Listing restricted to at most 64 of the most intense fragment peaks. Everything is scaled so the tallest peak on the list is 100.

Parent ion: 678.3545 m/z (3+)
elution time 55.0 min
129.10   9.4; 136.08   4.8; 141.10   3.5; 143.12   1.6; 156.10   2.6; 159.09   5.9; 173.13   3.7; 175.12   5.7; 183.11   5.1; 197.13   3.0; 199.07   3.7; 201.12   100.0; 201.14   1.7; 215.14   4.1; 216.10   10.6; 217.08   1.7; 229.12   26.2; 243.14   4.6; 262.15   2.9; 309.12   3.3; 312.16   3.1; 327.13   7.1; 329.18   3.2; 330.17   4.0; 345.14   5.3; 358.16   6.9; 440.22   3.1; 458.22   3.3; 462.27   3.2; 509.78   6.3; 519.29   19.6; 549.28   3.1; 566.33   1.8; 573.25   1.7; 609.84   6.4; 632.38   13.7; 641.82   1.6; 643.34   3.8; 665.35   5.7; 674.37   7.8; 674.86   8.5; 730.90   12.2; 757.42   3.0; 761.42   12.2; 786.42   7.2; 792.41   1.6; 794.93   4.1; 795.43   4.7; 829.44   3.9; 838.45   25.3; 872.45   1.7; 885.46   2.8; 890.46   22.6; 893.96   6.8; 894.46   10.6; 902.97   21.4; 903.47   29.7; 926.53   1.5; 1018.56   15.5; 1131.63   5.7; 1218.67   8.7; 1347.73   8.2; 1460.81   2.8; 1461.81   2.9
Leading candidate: DLESQIESLKEELGSLSR
P(correct): 99%
Monoisotopic mass: 2032.0324 Da
Precursor mass error: +4.5 ppm
Share of listed intensity explained: 86%
Cleavages seen: 15 of 17
Taxon: Homo sapiens
Observed mass: 2032.042 Da
Cleavage: one end was not made by the enzyme
Ions assigned:
175.12: y1
199.07: ES-H2O internal
201.12: a2
215.14: LE-CO internal
216.10: SQ internal
217.08: ES internal
229.12: b2
243.14: LE internal
262.15: y2
327.13: ESQ-H2O internal
329.18: SQI internal
330.17: a3
345.14: ESQ internal
358.16: b3
458.22: LESQ internal
462.27: y4
509.78: y9²⁺
519.29: y5
566.33: y10²⁺
573.25: b5
609.84: y11²⁺
632.38: y6
665.35: y12-H2O²⁺
674.37: y12²⁺
730.90: y13²⁺
761.42: y7
786.42: y14-NH3²⁺
794.93: y14²⁺
795.43: y14²⁺+i
829.44: y15-H2O²⁺
838.45: y15²⁺
872.45: y8-H2O
890.46: y8
893.96: y16-H2O²⁺
894.46: y16-NH3²⁺
902.97: y16²⁺
903.47: y16²⁺+i
1018.56: y9
1131.63: y10
1218.67: y11
1347.73: y12
1460.81: y13
1461.81: y13+i

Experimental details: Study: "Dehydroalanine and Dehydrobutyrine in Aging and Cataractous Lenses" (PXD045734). Sample species: Homo sapiens. Lens regions homogenized and split into water-soluble, urea-soluble and urea-insoluble fractions; reduced, alkylated, trypsin-digested, STAGE-tip cleaned; nanoLC C18 90-min gradient, Q Exactive Plus, data-dependent HCD MS/MS. Enzymatic digestion was performed using trypsin. The fragmentation method was HCD.